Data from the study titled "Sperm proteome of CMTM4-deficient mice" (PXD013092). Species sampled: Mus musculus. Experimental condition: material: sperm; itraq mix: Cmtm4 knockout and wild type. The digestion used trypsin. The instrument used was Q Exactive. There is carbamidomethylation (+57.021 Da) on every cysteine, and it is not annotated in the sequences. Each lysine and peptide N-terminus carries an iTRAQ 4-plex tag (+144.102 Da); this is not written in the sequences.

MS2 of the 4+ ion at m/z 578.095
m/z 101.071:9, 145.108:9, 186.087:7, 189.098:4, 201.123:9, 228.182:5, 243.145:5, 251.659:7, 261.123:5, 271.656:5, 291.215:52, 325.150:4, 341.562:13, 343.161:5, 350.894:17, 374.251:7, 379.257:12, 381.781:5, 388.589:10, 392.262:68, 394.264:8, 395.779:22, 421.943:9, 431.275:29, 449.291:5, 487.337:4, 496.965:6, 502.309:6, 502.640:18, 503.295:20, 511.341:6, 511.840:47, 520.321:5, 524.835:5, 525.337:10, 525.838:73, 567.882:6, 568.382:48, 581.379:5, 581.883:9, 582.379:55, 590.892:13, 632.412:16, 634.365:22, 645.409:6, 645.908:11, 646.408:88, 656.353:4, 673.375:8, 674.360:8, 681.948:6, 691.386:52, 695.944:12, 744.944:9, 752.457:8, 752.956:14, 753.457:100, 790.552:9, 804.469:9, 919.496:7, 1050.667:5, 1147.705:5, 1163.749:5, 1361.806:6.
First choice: KTKPYIQVDIGGGQTK (prob. 99%)
Modifications: only the fixed ones
Formula: C93[13C]12H177N25[15N]4O28
Monoisotopic mass: 2308.3602 Da
Share of listed intensity explained: 70%
Protein: Endoplasmic reticulum chaperone BiP (Hspa5, P20029)
Taxon: Mus musculus
Measured neutral mass: 2308.351 Da
Residues the ladder does not order: K1-K3, P4-Y5
Fragment matches:
291.215: y1
392.262: y2
520.321: y3
634.365: y5
691.386: y6
804.469: y7
919.496: y8
790.552: b3
395.779: b3²⁺
1050.667: b5
525.838: b5²⁺
350.894: b5³⁺
1163.749: b6
582.379: b6²⁺
388.589: b6³⁺
646.408: b7²⁺
431.275: b7³⁺
695.944: b8²⁺
753.457: b9²⁺
502.640: b9³⁺
374.251: y2-H2O
502.309: y3-H2O
503.295: y3-NH3
251.659: y3-H2O²⁺
673.375: y6-H2O
674.360: y6-NH3
744.944: b9-NH3²⁺
186.087: int GQ
261.123: int PY
343.161: int QVD
101.071: immonium Q
145.108: whole tag